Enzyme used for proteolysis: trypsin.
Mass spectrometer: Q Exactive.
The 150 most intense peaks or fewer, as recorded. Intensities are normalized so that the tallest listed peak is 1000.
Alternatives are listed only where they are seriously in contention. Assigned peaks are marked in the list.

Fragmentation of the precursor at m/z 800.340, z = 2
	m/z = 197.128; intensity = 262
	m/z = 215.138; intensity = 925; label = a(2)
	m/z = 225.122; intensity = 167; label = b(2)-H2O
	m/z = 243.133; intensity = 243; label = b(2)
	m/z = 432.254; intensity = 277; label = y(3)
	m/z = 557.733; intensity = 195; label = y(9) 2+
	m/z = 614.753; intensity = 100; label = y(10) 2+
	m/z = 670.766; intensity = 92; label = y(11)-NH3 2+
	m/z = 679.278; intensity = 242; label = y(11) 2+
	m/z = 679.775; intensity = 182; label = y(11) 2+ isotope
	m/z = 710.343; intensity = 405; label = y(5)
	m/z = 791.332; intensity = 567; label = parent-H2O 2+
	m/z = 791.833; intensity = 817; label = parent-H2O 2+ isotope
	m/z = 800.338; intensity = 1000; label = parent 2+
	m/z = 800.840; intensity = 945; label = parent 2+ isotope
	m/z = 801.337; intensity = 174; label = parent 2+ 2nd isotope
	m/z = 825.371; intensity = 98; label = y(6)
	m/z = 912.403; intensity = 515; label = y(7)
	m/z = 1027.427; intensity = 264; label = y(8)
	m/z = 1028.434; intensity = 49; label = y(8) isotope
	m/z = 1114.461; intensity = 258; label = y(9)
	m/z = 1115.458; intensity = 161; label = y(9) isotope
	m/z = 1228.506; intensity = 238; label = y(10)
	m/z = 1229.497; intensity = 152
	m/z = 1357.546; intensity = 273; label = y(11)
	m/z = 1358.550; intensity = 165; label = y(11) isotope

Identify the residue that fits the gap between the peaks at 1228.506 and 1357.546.
gap=129.040; residue=glutamate (E); residue mass=129.043

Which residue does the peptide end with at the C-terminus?
Lysine, written K.

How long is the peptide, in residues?
Its length is 13 residues.

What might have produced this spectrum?
EIENSDSDYDREK [secure, 99%]

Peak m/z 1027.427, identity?
The peak at m/z 1027.427 is assigned to y(8), which represents the last 8 residues (DSDYDREK), charge 1+.

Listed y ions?
y3, y5, y6, y7, y8, y9, y10 and y11.